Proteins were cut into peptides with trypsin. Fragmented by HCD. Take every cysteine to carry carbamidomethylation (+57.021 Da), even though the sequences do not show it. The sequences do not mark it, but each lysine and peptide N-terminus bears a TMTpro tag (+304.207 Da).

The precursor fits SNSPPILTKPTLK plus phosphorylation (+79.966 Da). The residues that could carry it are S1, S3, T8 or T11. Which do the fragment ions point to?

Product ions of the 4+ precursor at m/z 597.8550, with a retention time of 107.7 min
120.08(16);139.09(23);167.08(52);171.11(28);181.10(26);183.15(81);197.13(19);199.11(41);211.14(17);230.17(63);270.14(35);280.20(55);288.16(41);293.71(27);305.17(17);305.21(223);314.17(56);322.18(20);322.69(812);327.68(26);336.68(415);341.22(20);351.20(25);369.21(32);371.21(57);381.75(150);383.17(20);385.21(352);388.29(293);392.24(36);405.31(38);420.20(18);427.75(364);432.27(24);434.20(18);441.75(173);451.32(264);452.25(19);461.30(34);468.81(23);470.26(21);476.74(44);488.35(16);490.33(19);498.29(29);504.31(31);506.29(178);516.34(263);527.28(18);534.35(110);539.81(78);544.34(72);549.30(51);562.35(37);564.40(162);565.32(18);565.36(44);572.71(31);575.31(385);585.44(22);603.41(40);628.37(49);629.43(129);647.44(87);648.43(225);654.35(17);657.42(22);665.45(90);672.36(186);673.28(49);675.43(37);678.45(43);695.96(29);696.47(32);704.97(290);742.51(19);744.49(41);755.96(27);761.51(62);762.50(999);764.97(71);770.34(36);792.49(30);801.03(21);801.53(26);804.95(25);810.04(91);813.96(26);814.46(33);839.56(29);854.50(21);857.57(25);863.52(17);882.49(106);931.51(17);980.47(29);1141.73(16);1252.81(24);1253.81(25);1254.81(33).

The ions b(1) at 392.24, b(2) at 506.29 and y(11) 3+ at 628.37 fit S3 and not S1. y(7) 2+ at 704.97, y(8) 2+ at 761.51 and y(9) 2+ at 810.04 will fit S3 but will not fit T8. The signal assigned to y(6) 2+ at 648.43, y(7) 2+ at 704.97 and y(4) at 762.50 is compatible with S3 and not with T11. Position of the modification: S3. Written out: SNS[+79.9663]PPILTKPTLK.

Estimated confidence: confident, 99%
Peak annotations:
762.50,y(4)
575.31,b(3)-H3PO4
704.97,y(7) 2+
451.32,y(1)
516.34,internal TK-H2O
648.43,y(6) 2+
305.21,cleaved tag
672.36,b(4)-H3PO4
506.29,b(2)
564.40,y(2)
381.75,y(4) 2+
534.35,internal TK
882.49,b(6)-H3PO4
810.04,y(9) 2+
665.45,y(3)
647.44,y(3)-H2O
183.15,internal PI-CO
764.97,b(9)-H3PO4 2+
761.51,y(8) 2+
628.37,y(11) 3+
673.28,b(3)
744.49,y(4)-H2O
199.11,internal PT
770.34,b(4)
392.24,b(1)
814.46,b(9) 2+ isotope
696.47,y(7)-H2O 2+ isotope
572.71,y(10) 3+
980.47,b(6)
695.96,y(7)-H2O 2+
171.11,internal PT-CO
181.10,internal PT-H2O
801.53,y(9)-H2O 2+ isotope
813.96,b(9) 2+
857.57,internal PILTK
804.95,b(9)-H2O 2+
801.03,y(9)-H2O 2+
211.14,internal PI